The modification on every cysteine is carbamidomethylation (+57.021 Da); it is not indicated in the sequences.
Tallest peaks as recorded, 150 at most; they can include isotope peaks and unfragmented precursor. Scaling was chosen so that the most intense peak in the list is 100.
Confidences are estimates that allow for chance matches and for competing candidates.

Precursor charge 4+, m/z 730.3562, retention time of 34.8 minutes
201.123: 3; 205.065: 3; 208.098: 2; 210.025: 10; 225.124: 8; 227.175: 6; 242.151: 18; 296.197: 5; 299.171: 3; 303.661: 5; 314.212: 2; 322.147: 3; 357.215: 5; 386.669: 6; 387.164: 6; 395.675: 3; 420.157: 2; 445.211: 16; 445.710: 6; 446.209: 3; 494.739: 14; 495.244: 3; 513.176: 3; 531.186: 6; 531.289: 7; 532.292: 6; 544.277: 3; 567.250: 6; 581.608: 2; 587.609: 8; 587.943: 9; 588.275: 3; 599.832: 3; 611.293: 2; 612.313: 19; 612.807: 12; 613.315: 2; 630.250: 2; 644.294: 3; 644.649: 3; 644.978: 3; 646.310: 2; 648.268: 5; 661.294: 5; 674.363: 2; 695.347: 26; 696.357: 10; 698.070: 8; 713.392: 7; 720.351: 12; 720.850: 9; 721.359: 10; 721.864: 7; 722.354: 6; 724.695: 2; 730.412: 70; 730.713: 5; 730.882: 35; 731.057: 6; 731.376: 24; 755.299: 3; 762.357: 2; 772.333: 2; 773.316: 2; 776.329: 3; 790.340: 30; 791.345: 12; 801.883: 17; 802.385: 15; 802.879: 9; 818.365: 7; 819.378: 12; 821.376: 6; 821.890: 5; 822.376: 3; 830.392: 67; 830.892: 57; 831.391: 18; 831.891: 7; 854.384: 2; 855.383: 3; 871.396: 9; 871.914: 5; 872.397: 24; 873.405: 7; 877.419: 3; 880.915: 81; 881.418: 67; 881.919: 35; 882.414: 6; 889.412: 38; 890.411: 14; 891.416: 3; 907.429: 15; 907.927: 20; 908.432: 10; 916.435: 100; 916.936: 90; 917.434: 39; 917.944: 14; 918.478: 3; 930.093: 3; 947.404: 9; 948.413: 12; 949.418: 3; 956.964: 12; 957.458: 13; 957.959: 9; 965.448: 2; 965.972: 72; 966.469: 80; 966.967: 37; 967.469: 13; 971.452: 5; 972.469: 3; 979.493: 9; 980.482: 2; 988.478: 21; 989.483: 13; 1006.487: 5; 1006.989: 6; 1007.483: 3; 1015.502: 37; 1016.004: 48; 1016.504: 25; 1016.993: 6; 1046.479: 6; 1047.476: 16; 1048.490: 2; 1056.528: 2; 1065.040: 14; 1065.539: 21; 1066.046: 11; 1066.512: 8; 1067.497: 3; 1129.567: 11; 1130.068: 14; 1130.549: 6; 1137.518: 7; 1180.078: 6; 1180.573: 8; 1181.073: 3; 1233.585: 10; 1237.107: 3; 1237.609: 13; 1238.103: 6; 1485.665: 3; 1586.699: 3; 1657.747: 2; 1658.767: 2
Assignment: IQGM[Oxidation]NTEVVVATGYTDRIGSDKYNDR
Conf.: confident
Elemental formula: C122H196N36O45S | Theoretical neutral mass: 2917.3876 Da | Mass error: +2.8 ppm | Backbone bonds with an ion: 16 of 25 | Stretches of unproven order: I1-Q2, T15-D16, R17-D21, Y23-R26
Peak annotations: y(4) (567.250) | y(5) (695.347) | y(10)++ (612.313) | y(12)++ (720.351) | y(13)++ (801.883) | y(14)++ (830.392) | y(15)++ (880.915) | y(15)+++ (587.609) | y(16)++ (916.435) | y(16)+++ (611.293) | y(17)++ (965.972) | y(18)++ (1015.502) | y(19)++ (1065.040) | y(20)++ (1129.567) | y(21)++ (1180.078) | y(22)++ (1237.107) | b(2) (242.151) | b(3) (299.171) | b(6) (661.294) | b(7) (790.340) | b(8) (889.412) | b(9) (988.478) | y(3)-NH3 (387.164) | y(14)-H2O++ (821.376) | y(14)-NH3++ (821.890) | y(15)-H2O++ (871.914) | y(16)-H2O++ (907.429) | y(16)-NH3++ (907.927) | y(17)-H2O++ (956.964) | y(18)-H2O++ (1006.487) | y(19)-NH3++ (1056.528) | b(2)-NH3 (225.124) | b(7)-H2O (772.333) | b(7)-NH3 (773.316) | b(8)-H2O (871.396) | b(8)-NH3 (872.397) | b(9)-NH3 (971.452) | internal GM[Oxidation] (205.065) | internal GM[Oxidation]NT (420.157) | y(15)+++ M+1 (587.943) | y(15)+++ M+2 (588.275) | y(12)++ M+1 (720.850) | b(7) M+1 (791.345) | y(13)++ M+1 (802.385) | y(14)++ M+1 (830.892) | y(14)++ M+2 (831.391) | y(14)++ M+3 (831.891) | b(8)-NH3 M+1 (873.405) | y(15)++ M+1 (881.418) | y(15)++ M+2 (881.919) | y(15)++ M+3 (882.414) | b(8) M+1 (890.411) | b(8) M+2 (891.416) | y(16)-NH3++ M+1 (908.432) | y(16)++ M+1 (916.936) | y(16)++ M+2 (917.434) | y(16)++ M+3 (917.944) | y(17)-H2O++ M+1 (957.458) | y(17)-H2O++ M+2 (957.959) | y(17)++ M+1 (966.469) | y(17)++ M+2 (966.967) | y(17)++ M+3 (967.469) | b(9) M+1 (989.483) | y(18)-H2O++ M+1 (1006.989) | y(18)-H2O++ M+2 (1007.483) | y(18)++ M+1 (1016.004) | y(18)++ M+2 (1016.504) | y(19)++ M+1 (1065.539) | y(19)++ M+2 (1066.046) | y(20)++ M+1 (1130.068) | y(21)++ M+1 (1180.573) | y(21)++ M+2 (1181.073)

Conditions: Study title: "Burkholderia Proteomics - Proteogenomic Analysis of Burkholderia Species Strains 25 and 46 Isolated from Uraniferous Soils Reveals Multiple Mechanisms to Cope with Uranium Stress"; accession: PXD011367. The sample is from Burkholderia sp. H5.7(2011). Sample conditions: strain: SRS-46; genome: SAMN08567954; material: cells; treatment: uranyl nitrate; dose: 1000 µM uranium; time: 1 day; medium: 4 M medium with 0.04% yeast extract. Peptides were generated by digestion with trypsin. Analysis was carried out on Q Exactive.